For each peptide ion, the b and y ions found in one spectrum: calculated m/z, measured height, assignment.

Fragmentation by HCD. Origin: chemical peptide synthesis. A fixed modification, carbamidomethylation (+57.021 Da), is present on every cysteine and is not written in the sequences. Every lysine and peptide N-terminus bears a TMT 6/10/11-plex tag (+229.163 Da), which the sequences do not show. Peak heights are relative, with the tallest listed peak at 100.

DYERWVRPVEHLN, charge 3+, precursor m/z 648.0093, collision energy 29
133.061 [50.00%] (y1)
246.145 [50.00%] (y2)
345.197 [100.00%] (b1)
383.204 [50.00%] (y3)
397.206 [100.00%] (b4++)
637.303 [100.00%] (b3)
653.362 [50.00%] (y10++)
780.412 [100.00%] (b10++)
848.941 [100.00%] (b11++)

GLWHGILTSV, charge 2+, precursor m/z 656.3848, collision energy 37
205.118 [4.00%] (y2)
306.166 [1.00%] (y3)
390.721 [100.00%] (b5++)
400.276 [6.00%] (b2)
447.263 [22.00%] (b6++)
503.805 [7.00%] (b7++)
586.355 [10.00%] (b3)
723.414 [5.00%] (b4)
780.435 [7.00%] (b5)
893.519 [3.00%] (b6)

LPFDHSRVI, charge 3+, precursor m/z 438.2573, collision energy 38
132.102 [2.00%] (y1)
231.170 [3.00%] (y2)
306.185 [11.00%] (y5++)
343.254 [100.00%] (b1)
363.698 [2.00%] (y6++)
387.271 [4.00%] (y3)
420.234 [3.00%] (b5++)
437.233 [1.00%] (y7++)
440.307 [4.00%] (b2)
463.750 [1.00%] (b6++)
474.303 [34.01%] (y4)
485.759 [4.00%] (y8++)
541.801 [2.00%] (b7++)
587.375 [7.00%] (b3)
611.362 [18.99%] (y5)
702.402 [16.00%] (b4)
726.389 [8.00%] (y6)
873.458 [2.00%] (y7)
970.510 [1.00%] (y8)

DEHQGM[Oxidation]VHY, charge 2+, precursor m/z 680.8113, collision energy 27
319.140 [58.98%] (y2)
345.197 [9.00%] (b1)
398.693 [4.00%] (b5++)
418.208 [9.00%] (y3)
472.211 [21.00%] (b6++)
474.240 [8.00%] (b2)
521.745 [22.00%] (b7++)
565.244 [3.00%] (y4)
590.274 [100.00%] (b8++)
611.299 [14.00%] (b3)
622.265 [9.00%] (y5)
739.357 [14.00%] (b4)
750.324 [5.00%] (y6)
796.379 [7.00%] (b5)
887.383 [6.00%] (y7)
943.414 [23.00%] (b6)
1016.425 [6.00%] (y8)
1042.483 [52.00%] (b7)

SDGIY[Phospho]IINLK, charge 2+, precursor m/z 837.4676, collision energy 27
317.202 [11.00%] (b1)
376.276 [28.00%] (y1)
432.229 [100.00%] (b2)
489.251 [6.00%] (b3)
489.360 [12.00%] (y2)
602.335 [8.00%] (b4)
603.403 [12.00%] (y3)
716.487 [7.00%] (y4)
845.364 [4.00%] (b5)
958.448 [4.00%] (b6)
1071.532 [6.00%] (b7)
1072.600 [6.00%] (y6)
1185.575 [4.00%] (b8)
1242.706 [34.01%] (y8)
1298.660 [5.00%] (b9)
1357.733 [3.00%] (y9)

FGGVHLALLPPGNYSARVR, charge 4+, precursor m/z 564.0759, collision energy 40
175.119 [18.99%] (y1)
274.187 [2.00%] (y2)
340.518 [2.00%] (y9+++)
364.208 [74.02%] (b5++)
372.868 [2.00%] (y10+++)
377.239 [4.00%] (b1)
420.750 [25.00%] (b6++)
434.260 [4.00%] (b2)
456.269 [24.00%] (b7++)
461.746 [3.00%] (y8++)
491.282 [31.01%] (b3)
510.273 [45.00%] (y9++)
512.811 [4.00%] (b8++)
558.799 [68.99%] (y10++)
569.353 [2.00%] (b9++)
588.358 [3.00%] (y5)
590.350 [100.00%] (b4)
615.341 [8.00%] (y11++)
671.883 [2.00%] (y12++)
707.402 [8.00%] (y13++)
727.409 [17.00%] (b5)
751.421 [2.00%] (y6)
763.944 [3.00%] (y14++)
840.493 [3.00%] (b6)
865.464 [2.00%] (y7)
922.485 [5.00%] (y8)
1019.538 [16.00%] (y9)
1116.591 [14.00%] (y10)
1229.675 [1.00%] (y11)

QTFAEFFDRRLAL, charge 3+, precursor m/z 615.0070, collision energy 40
120.081 [100.00%] (imm F)
132.102 [11.00%] (y1)
203.139 [8.00%] (y2)
314.716 [45.00%] (y5++)
358.229 [32.01%] (b1)
459.276 [54.98%] (b2)
472.324 [9.00%] (y4)
519.298 [27.00%] (y8++)
606.345 [50.00%] (b3)
628.425 [17.00%] (y5)
677.382 [43.99%] (b4)
686.348 [5.00%] (b9++)
692.872 [4.00%] (y11++)
743.396 [11.00%] (y12++)
806.425 [43.99%] (b5)
953.493 [9.00%] (b6)
1215.588 [6.00%] (b8)

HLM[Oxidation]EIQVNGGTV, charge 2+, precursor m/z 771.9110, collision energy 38
118.086 [7.55%] (y1)
219.134 [35.85%] (y2)
276.155 [3.78%] (y3)
367.229 [73.59%] (b1)
447.220 [3.78%] (y5)
480.313 [64.19%] (b2)
499.271 [81.15%] (b6++)
548.805 [11.32%] (b7++)
627.349 [32.10%] (b3)
634.337 [9.44%] (b9++)
756.391 [100.00%] (b4)
869.475 [84.93%] (b5)
997.534 [58.53%] (b6)
1096.602 [13.21%] (b7)
1210.645 [3.78%] (b8)
1267.667 [1.89%] (b9)

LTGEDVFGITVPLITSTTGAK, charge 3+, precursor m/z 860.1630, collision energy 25
376.276 [54.00%] (y1)
447.313 [18.99%] (y2)
504.334 [46.00%] (y3)
605.382 [27.00%] (y4)
609.369 [41.99%] (y10++)
706.430 [22.00%] (y5)
745.393 [13.00%] (b5)
793.462 [21.00%] (y6)
794.480 [8.00%] (y14++)
844.461 [36.01%] (b6)
894.509 [42.99%] (y7)
991.530 [22.00%] (b7)
1007.593 [13.00%] (y8)
1048.551 [34.01%] (b8)
1161.635 [17.00%] (b9)
1217.730 [100.00%] (y10)
1361.751 [62.99%] (b11)

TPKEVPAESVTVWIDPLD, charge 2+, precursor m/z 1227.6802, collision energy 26
331.218 [6.00%] (b1)
344.182 [43.99%] (y3)
459.209 [22.00%] (y4)
572.293 [4.00%] (y5)
699.406 [4.00%] (b9++)
748.940 [10.00%] (b10++)
758.372 [26.00%] (y6)
799.464 [22.00%] (b11++)
848.998 [52.00%] (b12++)
857.440 [4.00%] (y7)
914.571 [4.00%] (b4)
942.038 [50.00%] (b13++)
998.580 [41.99%] (b14++)
1013.640 [16.00%] (b5)
1056.093 [100.00%] (b15++)
1104.620 [2.00%] (b16++)
1161.161 [6.00%] (b17++)
1310.772 [4.00%] (b8)
1496.872 [6.00%] (b10)
1597.920 [2.00%] (b11)
1696.989 [10.00%] (b12)

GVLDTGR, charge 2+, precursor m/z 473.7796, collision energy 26
175.119 [14.00%] (y1)
287.192 [1.00%] (b1)
333.188 [96.00%] (y3)
386.260 [4.00%] (b2)
499.344 [4.00%] (b3)
561.299 [2.00%] (y5)
614.371 [100.00%] (b4)
660.367 [1.00%] (y6)
715.419 [5.00%] (b5)
772.440 [7.00%] (b6)